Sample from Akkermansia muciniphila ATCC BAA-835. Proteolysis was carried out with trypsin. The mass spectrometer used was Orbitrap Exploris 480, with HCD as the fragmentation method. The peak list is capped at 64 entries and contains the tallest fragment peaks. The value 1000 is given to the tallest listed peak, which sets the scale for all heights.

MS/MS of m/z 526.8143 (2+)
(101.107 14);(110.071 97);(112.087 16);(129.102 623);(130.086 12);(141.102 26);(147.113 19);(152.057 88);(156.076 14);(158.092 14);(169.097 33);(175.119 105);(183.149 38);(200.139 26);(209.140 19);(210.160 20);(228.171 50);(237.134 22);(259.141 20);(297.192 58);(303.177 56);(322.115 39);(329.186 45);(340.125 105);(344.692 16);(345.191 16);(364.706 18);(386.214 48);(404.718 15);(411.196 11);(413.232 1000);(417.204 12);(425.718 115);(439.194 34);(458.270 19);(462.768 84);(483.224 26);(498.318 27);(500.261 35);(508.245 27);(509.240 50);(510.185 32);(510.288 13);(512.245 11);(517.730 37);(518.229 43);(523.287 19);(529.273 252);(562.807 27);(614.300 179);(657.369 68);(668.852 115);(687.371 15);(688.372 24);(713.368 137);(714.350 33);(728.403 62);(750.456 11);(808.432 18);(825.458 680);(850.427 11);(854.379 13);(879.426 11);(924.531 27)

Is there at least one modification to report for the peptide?
No, nothing to report.

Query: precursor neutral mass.
Subtract 1.00728 from the m/z and multiply the result by 2: 1051.614 Da.

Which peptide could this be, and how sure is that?
KVPAKPEQR
Confidence: 99%
Alternatives: n/a

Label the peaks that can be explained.
y1	175.119
y2	303.177
y4	529.273
y5	657.369
y5^2	329.186
y6	728.403
y6^2	364.706
y7	825.458
y7^2	413.232
y8	924.531
y8^2	462.768
b2	228.171
b7	750.456
y1-NH3	158.092
y4-NH3	512.245
y7-NH3	808.432
y7-NH3^2	404.718
b2-H2O	210.160
a1	101.107
int(PA-CO)	141.102
int(PA)	169.097
int(AK)	200.139
int(PAK)	297.192
int(PAKPE)	523.287
immonium R-NH3	112.087